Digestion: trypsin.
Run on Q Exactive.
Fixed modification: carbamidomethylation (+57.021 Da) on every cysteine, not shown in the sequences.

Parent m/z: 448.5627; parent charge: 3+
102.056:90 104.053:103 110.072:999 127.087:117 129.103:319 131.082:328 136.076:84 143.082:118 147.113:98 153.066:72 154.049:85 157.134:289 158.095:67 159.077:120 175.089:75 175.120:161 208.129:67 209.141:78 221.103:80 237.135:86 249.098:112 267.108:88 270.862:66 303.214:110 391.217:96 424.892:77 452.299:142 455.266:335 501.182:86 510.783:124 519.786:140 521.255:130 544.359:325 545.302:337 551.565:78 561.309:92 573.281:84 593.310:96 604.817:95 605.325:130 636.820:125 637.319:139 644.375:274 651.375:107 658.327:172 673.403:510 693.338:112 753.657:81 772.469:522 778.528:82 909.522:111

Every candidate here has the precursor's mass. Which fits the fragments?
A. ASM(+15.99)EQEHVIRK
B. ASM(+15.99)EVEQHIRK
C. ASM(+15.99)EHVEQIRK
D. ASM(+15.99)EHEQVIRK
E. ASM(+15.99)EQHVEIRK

Best fit: C

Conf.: secure
Fragment annotation: y1+ = 147.11, y2+ = 303.21, y4+ = 544.36, y5+ = 673.40, y6+ = 772.47, y7+ = 909.52, y7++ = 455.27, y8++ = 519.79, y9++ = 593.31, y10++ = 636.82, b2+ = 159.08, y1-H2O+ = 129.10, y8-H2O++ = 510.78, y9-CH4SO++ = 561.31, a2+ = 131.08, internal HV-CO = 209.14, internal HV = 237.14, internal EH-H2O = 249.10, internal EH = 267.11, Imm-E = 102.06, Imm-M = 104.05, Imm-H = 110.07, y10++ 13C = 637.32